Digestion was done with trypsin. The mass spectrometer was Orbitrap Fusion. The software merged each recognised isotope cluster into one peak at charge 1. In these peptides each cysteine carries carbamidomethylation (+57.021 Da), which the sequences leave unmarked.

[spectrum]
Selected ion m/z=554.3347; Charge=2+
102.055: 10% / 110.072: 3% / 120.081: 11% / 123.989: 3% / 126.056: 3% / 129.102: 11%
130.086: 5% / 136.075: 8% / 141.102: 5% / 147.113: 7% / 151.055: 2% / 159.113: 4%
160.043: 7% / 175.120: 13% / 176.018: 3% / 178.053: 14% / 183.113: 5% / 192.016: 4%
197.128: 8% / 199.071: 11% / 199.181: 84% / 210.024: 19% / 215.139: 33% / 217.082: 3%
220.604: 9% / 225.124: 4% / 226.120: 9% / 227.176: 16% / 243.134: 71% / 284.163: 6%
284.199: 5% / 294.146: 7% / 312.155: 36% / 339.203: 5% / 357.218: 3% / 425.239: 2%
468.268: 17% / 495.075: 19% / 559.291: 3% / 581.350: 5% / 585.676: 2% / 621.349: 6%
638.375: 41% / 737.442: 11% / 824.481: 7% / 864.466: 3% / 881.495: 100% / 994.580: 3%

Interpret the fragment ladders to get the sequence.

The neutral mass of the precursor (m/z 554.3347, 2+) is 1106.655 Da.

From a start of water plus a proton (19.018), the y ions read from the C-terminal end:
y1 175.120: +156.102 = R
y 468.268: +293.148 = a gap consistent with H + R
y 581.350: +113.082 = L/I
y 638.375: +57.025 = G
y 737.442: +99.067 = V
y 824.481: +87.039 = S
y 881.495: +57.014 = G
y 994.580: +113.085 = L/I
The gap from the last y ion to the whole peptide (MH+) is 113.08, which corresponds to L/I

b ions in order from the N-terminus, measured from a proton (1.007):
b2 227.176: +226.169 = perhaps L/I + L/I
b3 284.199: +57.023 = G

The steps fix LLGSVGL<gap 293.148>R, where a mass stands for residues that they leave open. L = Leu or Ile.

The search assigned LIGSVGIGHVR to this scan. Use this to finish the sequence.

293.148 Da is GHV, whose residues add up to 293.149.
Peptide mass: 1106.656 Da (calculated).

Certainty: 99%
Fragment matches: 881.495 y9+, 199.181 a2+, 638.375 y6+, 468.268 y4+, 227.176 b2+, 175.120 y1+, 737.442 y7+, 824.481 y8+, 621.349 y6-NH3+, 581.350 y5+, 284.199 b3+, 110.072 H immonium, 994.580 y10+, 864.466 y9-NH3+